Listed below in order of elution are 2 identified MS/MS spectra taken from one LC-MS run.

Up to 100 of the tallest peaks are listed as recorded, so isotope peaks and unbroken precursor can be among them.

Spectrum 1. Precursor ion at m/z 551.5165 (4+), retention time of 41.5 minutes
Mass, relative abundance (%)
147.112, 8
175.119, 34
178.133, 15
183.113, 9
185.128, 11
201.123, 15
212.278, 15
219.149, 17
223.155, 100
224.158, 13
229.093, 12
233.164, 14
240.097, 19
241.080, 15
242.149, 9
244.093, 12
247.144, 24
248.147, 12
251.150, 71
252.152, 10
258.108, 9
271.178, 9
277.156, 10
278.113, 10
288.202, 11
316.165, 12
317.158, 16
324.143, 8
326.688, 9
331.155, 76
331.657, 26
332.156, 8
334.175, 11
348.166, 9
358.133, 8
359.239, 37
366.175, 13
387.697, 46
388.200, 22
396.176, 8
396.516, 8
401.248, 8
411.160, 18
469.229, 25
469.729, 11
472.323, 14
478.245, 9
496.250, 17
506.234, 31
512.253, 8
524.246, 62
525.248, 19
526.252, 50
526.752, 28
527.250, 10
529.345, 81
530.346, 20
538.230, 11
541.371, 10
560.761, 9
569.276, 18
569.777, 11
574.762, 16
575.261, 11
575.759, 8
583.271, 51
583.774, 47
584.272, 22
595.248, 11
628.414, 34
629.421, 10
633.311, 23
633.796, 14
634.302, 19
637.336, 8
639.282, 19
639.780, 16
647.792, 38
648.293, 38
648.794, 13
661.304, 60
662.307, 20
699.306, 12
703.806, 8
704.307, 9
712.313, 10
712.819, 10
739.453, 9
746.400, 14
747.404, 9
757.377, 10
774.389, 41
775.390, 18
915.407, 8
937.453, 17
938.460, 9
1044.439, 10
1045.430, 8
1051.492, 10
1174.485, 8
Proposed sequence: HIDSAHLYNNEEQVGLAIR and an aluminium ion in place of three protons (+23.958 Da), position not fixed by the fragments
Confidence in the match: probable
Runners-up: nothing close
Fragment ions: 175.119 y1, 288.202 y2, 359.239 y3, 472.323 y4, 529.345 y5, 628.414 y6, 251.150 b2, 366.175 b3, 524.246 b5, 661.304 b6, 331.155 b6^2, 774.389 b7, 387.697 b7^2, 937.453 b8, 469.229 b8^2, 1051.492 b9, 526.252 b9^2, 583.271 b10^2, 647.792 b11^2, 639.282 b17^3, 271.178 y2-17, 348.166 b3-18, 506.234 b5-18, 574.762 b10-17^2, 223.155 a2, 496.250 a5, 633.311 a6, 185.128 int LA, 229.093 int NN, 242.149 int GLA, 244.093 int NE, 277.156 int LY, 278.113 int YN, 358.133 int NNE, 411.160 int DSAH, 224.158 a2 M+1, 252.152 b2 M+1, 331.657 b6^2 M+1, 332.156 b6^2 M+2, 388.200 b7^2 M+1, 469.729 b8^2 M+1, 525.248 b5 M+1, 526.752 b9^2 M+1, 527.250 b9^2 M+2, 530.346 y5 M+1, 575.261 b10-17^2 M+1, 575.759 b10-17^2 M+2, 583.774 b10^2 M+1, 584.272 b10^2 M+2, 629.421 y6 M+1, 648.293 b11^2 M+1, 648.794 b11^2 M+2, 662.307 b6 M+1, 775.390 b7 M+1, 938.460 b8 M+1

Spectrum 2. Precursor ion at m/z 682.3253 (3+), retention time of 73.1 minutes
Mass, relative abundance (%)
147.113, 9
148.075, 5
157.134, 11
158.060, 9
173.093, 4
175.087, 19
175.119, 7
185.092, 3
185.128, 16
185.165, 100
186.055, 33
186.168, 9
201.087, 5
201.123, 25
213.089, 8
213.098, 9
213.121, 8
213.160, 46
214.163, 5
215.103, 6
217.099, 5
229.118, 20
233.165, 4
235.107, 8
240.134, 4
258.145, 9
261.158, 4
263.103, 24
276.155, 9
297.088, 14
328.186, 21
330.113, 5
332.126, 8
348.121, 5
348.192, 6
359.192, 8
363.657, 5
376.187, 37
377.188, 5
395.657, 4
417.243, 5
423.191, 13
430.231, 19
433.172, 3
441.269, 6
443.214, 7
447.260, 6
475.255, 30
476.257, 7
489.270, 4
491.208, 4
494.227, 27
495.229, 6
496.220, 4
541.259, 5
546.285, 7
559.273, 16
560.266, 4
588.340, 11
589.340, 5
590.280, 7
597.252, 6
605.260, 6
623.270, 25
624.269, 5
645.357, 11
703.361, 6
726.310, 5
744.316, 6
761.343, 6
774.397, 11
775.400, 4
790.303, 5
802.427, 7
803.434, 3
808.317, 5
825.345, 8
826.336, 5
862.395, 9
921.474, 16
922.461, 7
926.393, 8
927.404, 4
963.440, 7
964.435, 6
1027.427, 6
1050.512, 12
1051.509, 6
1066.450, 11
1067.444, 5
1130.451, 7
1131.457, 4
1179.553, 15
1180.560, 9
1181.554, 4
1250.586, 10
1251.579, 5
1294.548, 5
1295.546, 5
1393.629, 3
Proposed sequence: VIFDIVDLCTTW[Oxidation]EAM[Oxidation]EK
Confidence in the match: probable
Runners-up: nothing close
Source protein: Aldo-keto reductase family 1 member C3 (AKR1C3, P42330); Order not shown by the fragments: V1-I2, F3-D4, V6-D7, C9-T10
Fragment ions: 147.113 y1, 276.155 y2, 423.191 y3, 494.227 y4, 623.270 y5, 825.345 y6, 926.393 y7, 1130.451 y9, 213.160 b2, 475.255 b4, 588.340 b5, 802.427 b7, 258.145 y2-18, 359.192 y3-64, 430.231 y4-64, 559.273 y5-64, 605.260 y5-18, 761.343 y6-64, 808.317 y6-17, 862.395 y7-64, 963.440 y8-64, 1066.450 y9-64, 1393.629 y12-64, 185.165 a2, 447.260 a4, 328.186 int DIV, 330.113 int EAM[Oxidation]-18, 332.126 int DLC, 348.121 int EAM[Oxidation], 376.187 int IFD, 433.172 int TW[Oxidation]E, 441.269 int IVDL, 443.214 int DIVD, 489.270 int IFDI, 186.168 a2 M+1, 214.163 b2 M+1, 377.188 int IFD M+1, 476.257 b4 M+1, 495.229 y4 M+1, 589.340 b5 M+1, 624.269 y5 M+1, 803.434 b7 M+1, 927.404 y7 M+1, 964.435 y8-64 M+1, 1067.444 y9-64 M+1, 1131.457 y9 M+1

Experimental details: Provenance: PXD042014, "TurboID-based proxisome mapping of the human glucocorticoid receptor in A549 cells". The biological source of the sample is Homo sapiens. The sample: strain: A549; material: cells; extract: streptavidin pull-down of biotinylated proteins. Digestion of the proteins employed trypsin. Recorded with HCD fragmentation (instrument: Q Exactive HF).